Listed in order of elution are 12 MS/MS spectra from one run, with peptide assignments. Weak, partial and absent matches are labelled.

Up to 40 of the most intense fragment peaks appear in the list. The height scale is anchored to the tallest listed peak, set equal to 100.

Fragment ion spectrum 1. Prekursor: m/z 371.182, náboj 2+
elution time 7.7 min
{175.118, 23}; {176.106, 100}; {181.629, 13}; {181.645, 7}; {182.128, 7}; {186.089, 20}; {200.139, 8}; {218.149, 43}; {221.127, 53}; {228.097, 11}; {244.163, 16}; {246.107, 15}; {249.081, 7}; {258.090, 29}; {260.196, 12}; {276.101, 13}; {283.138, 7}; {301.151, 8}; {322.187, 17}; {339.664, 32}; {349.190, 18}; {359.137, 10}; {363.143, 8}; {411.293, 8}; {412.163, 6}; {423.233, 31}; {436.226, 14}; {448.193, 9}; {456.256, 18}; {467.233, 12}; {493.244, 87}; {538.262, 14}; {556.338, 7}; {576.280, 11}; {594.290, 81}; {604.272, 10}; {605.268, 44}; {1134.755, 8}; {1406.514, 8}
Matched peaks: y2 +AK 218.149, y3 +M 349.190, y4 +S 436.226, y5 +G 493.244, y6 +T 594.290, y2-H2O 200.139, y6-H2O 576.280, a2 221.127, int. TGS-H2O 228.097, int. TGS 246.107, int. GSM-H2O 258.090, int. GSM 276.101
Peptide: FTGSMAK (0.95)
Molecular formula: C32H52N8O10S; Bond coverage: 5 of 6; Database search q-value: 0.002

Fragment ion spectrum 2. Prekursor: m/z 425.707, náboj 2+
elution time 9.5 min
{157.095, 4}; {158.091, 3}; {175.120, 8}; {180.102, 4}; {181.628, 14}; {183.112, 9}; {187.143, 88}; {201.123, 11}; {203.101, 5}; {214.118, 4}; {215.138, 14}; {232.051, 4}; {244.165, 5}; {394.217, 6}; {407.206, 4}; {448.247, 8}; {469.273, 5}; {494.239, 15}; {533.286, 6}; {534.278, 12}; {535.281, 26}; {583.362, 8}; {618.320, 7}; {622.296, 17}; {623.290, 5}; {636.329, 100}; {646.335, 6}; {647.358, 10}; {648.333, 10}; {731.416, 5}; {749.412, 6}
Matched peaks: y1 +R 175.120, y3 +MT 407.206, y4 +S 494.239, y6 +GA 622.296, y1-NH3 158.091, a2 201.123
Peptide: EVGASMTR (0.85)
Molecular formula: C33H59N11O13S; Bond coverage: 4 of 7; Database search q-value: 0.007

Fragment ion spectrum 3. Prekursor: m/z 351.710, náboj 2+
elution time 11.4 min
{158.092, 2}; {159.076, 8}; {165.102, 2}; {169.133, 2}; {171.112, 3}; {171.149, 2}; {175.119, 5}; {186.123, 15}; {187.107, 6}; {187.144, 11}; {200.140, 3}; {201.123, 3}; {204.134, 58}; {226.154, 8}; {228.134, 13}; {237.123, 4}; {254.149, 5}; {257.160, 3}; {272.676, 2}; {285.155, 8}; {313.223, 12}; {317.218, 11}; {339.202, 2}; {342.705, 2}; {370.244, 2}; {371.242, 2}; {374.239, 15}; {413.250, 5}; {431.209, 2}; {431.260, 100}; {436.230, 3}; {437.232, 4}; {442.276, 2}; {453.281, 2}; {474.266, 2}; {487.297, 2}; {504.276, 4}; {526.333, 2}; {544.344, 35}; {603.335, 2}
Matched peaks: y2 +GK 204.134, y3 +I 317.218, y4 +G 374.239, y5 +G 431.260, y6 +I 544.344, y6(2+) 272.676, b2 +GT 159.076, y2-H2O 186.123, y2-NH3 187.107, b3-H2O 254.149, p-H2O(2+) 342.705, int. IG 171.112, int. IGG 228.134, int. GGIG 285.155
Peptide: GTIGGIGK (0.90)
Molecular formula: C30H55N9O10; Bond coverage: 5 of 7; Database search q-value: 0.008

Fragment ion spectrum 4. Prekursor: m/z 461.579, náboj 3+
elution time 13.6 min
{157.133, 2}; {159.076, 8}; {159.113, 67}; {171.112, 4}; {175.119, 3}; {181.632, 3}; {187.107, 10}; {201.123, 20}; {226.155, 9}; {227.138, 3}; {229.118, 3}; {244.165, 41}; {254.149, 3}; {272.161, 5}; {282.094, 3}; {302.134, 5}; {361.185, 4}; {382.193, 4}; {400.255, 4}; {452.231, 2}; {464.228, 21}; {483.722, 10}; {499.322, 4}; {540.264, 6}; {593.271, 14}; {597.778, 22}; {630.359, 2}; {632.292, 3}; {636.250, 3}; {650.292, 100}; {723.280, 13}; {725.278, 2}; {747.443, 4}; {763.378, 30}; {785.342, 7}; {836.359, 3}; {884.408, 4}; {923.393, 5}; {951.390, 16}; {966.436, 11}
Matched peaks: none made
Peptide: unknown
Several fragments fit a peptide of similar m/z: SAIGEGMTR (2+), giving b2 159.076, y1 175.119, b3 272.161, y4 464.228, y5 593.271, y6 650.292, y7 763.378

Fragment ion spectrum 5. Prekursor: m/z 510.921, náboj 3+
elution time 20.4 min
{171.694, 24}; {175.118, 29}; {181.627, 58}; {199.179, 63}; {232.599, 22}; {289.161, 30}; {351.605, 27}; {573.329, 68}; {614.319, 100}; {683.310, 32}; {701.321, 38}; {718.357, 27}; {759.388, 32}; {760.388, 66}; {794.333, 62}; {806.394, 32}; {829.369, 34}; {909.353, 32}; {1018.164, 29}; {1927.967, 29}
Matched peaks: y1 +R 175.118, y5 573.329, y7 +GE 759.388, b6 701.321, b8 +AG 829.369, b6-H2O 683.310
Peptide: RVDQDSAGEGLIDR (0.90)
Molecular formula: C61H103N21O25; Bond coverage: 5 of 13; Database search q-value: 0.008

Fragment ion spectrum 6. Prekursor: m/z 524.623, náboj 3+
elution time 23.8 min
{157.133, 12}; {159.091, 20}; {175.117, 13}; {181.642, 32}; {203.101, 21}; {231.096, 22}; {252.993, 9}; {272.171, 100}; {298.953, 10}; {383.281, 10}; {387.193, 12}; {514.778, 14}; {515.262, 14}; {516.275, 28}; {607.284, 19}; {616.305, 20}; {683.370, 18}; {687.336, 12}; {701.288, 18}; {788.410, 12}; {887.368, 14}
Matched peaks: none made
Peptide: unidentified

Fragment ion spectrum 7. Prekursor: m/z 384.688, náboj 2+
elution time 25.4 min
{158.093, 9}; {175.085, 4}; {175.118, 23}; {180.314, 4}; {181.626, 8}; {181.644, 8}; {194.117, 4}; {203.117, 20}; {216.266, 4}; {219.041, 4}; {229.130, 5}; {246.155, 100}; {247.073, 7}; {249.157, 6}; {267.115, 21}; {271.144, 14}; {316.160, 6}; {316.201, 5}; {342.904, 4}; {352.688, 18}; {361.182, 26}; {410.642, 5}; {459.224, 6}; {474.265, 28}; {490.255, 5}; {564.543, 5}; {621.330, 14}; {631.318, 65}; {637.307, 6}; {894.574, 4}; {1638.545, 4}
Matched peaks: none made
Peptide: unidentified

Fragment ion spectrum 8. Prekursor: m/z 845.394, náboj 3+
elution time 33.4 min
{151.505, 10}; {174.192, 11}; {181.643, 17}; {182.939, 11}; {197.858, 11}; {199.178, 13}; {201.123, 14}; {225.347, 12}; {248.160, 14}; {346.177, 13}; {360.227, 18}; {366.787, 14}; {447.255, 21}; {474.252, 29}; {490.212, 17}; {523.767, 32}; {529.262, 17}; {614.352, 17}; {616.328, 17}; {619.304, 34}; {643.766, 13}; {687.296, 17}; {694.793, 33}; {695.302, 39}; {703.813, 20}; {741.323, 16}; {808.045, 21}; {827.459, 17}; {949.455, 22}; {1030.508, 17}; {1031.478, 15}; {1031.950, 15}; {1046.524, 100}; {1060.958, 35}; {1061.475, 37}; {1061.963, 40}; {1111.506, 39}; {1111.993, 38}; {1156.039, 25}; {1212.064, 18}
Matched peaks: none made
Peptide: unassigned

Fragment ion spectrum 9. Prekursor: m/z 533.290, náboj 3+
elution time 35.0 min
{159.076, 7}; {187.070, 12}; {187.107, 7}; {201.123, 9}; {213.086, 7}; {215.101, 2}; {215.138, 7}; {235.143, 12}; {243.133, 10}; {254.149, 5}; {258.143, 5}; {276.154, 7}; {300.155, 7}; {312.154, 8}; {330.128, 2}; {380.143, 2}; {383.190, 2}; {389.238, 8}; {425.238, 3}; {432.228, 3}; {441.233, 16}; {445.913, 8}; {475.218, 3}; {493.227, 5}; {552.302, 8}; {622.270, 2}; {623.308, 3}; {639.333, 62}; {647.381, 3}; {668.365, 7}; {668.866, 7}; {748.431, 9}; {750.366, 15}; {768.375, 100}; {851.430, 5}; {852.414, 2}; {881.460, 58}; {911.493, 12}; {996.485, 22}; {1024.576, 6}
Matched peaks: b4 475.218
Peptide: [Gln->pyro-Glu]-QYSLLEKRSSLYK (0.30); alternatively YVIGSEERFSIGLK (0.25)
Another sequence also explains some of the peaks.

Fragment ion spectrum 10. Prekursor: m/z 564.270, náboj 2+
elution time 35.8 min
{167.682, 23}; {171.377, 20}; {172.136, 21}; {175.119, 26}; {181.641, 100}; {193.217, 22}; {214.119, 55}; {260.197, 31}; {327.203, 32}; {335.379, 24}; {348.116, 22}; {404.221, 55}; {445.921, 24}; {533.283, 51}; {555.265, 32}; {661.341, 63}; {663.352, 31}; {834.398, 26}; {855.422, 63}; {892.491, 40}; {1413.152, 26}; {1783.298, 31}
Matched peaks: none made
Peptide: no confident match

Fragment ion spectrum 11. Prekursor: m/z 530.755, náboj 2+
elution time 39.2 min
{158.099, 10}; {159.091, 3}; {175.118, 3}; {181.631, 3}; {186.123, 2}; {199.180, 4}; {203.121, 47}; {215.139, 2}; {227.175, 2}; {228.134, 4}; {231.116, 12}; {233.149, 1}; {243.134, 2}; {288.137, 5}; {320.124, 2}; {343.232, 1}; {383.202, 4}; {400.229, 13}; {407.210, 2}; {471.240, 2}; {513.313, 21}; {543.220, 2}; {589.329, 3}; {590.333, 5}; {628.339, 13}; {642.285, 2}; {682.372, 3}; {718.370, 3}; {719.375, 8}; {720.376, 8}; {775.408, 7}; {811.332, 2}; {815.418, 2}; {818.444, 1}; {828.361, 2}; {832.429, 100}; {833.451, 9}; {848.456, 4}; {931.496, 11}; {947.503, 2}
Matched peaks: none made
Peptide: unassigned

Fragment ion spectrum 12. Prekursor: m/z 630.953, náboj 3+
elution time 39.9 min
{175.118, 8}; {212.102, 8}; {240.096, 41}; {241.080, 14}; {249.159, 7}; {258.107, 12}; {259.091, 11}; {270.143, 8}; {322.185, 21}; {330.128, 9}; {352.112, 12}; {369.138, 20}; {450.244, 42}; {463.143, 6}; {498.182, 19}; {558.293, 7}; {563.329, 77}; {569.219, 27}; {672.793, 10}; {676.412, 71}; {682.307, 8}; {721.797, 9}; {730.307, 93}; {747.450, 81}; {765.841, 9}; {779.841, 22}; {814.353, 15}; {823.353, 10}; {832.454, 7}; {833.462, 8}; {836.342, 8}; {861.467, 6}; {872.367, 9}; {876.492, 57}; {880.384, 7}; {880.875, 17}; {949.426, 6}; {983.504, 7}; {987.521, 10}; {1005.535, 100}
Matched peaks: none made
Peptide: unknown
Several fragments fit a peptide of similar m/z: EQEEALLQFR (2+), giving y1 175.118, b2 258.107, y2 322.185, y3 450.244, y4 563.329, y5 676.412, y6 747.450, y7 876.492, y8 1005.535

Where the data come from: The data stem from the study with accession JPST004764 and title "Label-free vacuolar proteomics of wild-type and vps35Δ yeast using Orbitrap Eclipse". The material is from Saccharomyces cerevisiae. Sample conditions: strain: BY4741; material: isolated vacuoles; genotype: vps35 deletion; time: stationary phase. Protease for the digest: trypsin. Mass spectrometer: Orbitrap Eclipse. Fragmentation method: HCD.